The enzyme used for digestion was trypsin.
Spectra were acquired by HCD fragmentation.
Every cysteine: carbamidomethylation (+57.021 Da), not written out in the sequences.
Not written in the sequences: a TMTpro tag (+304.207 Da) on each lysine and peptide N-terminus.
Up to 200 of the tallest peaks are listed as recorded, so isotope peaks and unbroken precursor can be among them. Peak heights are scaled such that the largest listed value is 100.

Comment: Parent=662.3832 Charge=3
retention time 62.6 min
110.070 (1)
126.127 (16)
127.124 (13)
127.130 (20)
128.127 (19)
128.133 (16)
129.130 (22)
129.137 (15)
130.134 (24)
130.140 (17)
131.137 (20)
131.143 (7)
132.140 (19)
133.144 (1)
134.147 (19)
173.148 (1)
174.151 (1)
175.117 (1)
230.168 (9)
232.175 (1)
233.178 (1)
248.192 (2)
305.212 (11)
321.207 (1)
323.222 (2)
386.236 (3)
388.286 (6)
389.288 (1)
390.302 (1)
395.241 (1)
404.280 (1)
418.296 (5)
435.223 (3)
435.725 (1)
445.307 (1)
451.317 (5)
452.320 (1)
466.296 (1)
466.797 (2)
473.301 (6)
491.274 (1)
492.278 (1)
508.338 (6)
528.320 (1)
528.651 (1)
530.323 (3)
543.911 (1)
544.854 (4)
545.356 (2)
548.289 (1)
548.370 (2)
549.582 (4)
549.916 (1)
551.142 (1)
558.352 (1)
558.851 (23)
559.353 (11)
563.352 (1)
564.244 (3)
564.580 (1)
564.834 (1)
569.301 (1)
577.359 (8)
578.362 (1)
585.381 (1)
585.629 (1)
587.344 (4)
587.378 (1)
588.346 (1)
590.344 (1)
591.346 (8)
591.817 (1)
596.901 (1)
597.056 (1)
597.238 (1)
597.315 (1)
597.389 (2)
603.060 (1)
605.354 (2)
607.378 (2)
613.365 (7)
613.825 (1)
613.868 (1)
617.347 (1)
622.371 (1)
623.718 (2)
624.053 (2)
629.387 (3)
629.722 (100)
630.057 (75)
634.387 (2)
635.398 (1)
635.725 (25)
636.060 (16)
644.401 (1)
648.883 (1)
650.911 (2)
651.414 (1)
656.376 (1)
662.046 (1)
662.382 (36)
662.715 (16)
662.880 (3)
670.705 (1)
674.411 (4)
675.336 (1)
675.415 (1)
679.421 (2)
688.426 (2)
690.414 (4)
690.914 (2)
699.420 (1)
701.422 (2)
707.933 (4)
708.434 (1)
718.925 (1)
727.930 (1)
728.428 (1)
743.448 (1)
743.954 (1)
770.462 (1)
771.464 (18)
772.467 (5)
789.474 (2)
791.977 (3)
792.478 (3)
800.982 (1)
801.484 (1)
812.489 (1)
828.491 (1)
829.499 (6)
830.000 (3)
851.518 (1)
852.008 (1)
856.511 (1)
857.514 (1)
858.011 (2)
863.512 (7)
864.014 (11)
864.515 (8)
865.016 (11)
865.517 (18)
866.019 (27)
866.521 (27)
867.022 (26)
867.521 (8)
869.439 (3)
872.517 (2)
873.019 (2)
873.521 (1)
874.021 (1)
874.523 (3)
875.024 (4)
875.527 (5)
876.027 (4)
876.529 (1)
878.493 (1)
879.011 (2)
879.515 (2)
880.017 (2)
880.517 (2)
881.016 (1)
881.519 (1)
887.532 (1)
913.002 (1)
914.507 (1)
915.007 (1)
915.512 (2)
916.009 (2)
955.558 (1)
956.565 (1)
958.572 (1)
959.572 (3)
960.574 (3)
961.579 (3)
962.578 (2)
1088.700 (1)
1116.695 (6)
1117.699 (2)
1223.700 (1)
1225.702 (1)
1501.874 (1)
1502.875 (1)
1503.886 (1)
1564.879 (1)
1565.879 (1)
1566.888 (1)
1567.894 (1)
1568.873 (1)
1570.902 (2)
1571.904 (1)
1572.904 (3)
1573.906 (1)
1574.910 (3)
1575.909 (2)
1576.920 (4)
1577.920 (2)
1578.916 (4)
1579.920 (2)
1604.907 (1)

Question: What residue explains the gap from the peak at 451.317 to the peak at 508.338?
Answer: The difference is 57.021, which corresponds to glycine (G), residue mass 57.021.

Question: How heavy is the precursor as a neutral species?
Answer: 1984.128 Da, calculated as (m/z − 1.00728) × 3.

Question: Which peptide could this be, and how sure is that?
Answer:
- PAGGPKPPS[Phospho]GK: 99%

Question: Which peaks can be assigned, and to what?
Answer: p-H3PO4^3 629.722, p-H3PO4^3 M+1 630.057, p^3 662.382, reporter 130.134, b_6^2 558.851, reporter 129.130, reporter 131.137, reporter 127.130, reporter 128.127, reporter 134.147, reporter 132.140, y_5-H3PO4 771.464, reporter 130.140, reporter 128.133, reporter 126.127, p^3 M+1 662.715, reporter 129.137, reporter 127.124, a_4 559.353, intact tag 305.212, y_3-H3PO4 577.359, reporter 131.143, b_6 1116.695, b_2 473.301, y_2 508.338, y_1 451.317, y_5-H3PO4 M+1 772.467, b_4 587.344, y_9-H3PO4^2 707.933, y_4-H3PO4 674.411, b_9-H3PO4^2 690.414, y_5^2 435.223, b_3 530.323, y_5-H3PO4^2 386.236, y_5 869.439, b_6 M+1 1117.699, y_7-H3PO4^2 650.911, b_9-H3PO4^2 M+1 690.914, b_7^2 607.378, y_8-H3PO4^2 679.421, y_3-H3PO4 M+1 578.362, y_1 M+1 452.320, internal-GGPK 644.401, reporter 133.144, b_10-H3PO4^2 718.925, y_10-H3PO4^2 743.448, y_9-H3PO4^2 M+1 708.434, y_3 675.336, y_5^2 M+1 435.725, a_6 1088.700, p-H2O^3 656.376, y_7-H3PO4^2 M+1 651.414, a_2 445.307, y_4-H3PO4 M+1 675.415, y_10-H3PO4^2 M+1 743.954, b_4 M+1 588.346, internal-GPK 587.378

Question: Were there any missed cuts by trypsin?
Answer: Zero missed sites.